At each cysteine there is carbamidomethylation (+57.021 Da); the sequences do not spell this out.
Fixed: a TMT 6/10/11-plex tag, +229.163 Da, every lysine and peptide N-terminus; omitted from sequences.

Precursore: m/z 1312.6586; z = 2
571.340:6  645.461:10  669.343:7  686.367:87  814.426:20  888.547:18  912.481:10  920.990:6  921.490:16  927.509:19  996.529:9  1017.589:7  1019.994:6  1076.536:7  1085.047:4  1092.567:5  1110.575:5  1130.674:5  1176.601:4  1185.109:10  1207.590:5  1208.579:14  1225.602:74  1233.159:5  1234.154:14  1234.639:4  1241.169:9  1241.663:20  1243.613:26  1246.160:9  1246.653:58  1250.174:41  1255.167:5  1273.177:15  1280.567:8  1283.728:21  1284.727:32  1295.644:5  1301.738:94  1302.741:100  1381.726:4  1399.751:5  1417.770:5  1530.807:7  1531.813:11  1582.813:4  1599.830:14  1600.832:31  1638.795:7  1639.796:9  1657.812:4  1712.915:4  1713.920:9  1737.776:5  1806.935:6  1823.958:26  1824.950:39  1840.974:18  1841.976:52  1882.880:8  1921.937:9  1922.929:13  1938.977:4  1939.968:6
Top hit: NINDQIS[Phospho]NDGNIENERIK
Probability: 0.99
Molecular formula: C100[13C]8H181N30[15N]2O41P | Calculated monoisotopic mass: 2623.3009 Da | Matched intensity: 55% | Cleavages seen: 10 of 17 | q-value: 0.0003 | Protein: Uncharacterized protein (PF3D7_1320700, Q8IEA7) | Organism: Plasmodium falciparum | Neutral mass: 2623.303 Da
Fragment annotation:
| m/z | ion |
|---|---|
| 1302.741 | y9 isotope |
| 1301.738 | y9 |
| 686.367 | b4 |
| 1225.602 | b9-H3PO4 |
| 1284.727 | y9-H2O isotope |
| 1283.728 | y9-H2O |
| 814.426 | b5 |
| 927.509 | b6 |
| 1840.974 | y14-H3PO4 |
| 888.547 | y5 |
| 1599.830 | y12-H3PO4 |
| 1922.929 | y14-NH3 isotope |
| 1531.813 | y11 isotope |
| 645.461 | y3 |
| 996.529 | b7-H3PO4 |
| 1639.796 | b13-H3PO4 isotope |
| 1921.937 | y14-NH3 |
| 669.343 | b4-NH3 |
| 1530.807 | y11 |
| 1638.795 | b13-H3PO4 |
| 1017.589 | y6 |
| 920.990 | y14-H3PO4++ |
| 571.340 | b3 |
| 1110.575 | b8-H3PO4 |
| 1130.674 | y7 |
| 1712.915 | y13-H3PO4 |

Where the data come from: organism=Plasmodium falciparum 3D7. Sample conditions: strain: 3D7 DiCre PP7-HA:loxP; material: schizonts (saponin-lysed parasite pellet); medium: RPMI 1640 with Albumax II in human erythrocytes; extract: SMOAC phosphopeptide enrichment, basic reversed-phase fractionation; tmt channels: vehicle (DMSO) vs rapamycin-induced PP7 disruption, 5 each; fraction: fraction 4. The proteins underwent trypsin digestion. Mass spectrometer: Orbitrap Eclipse. Fragmentation method: CID.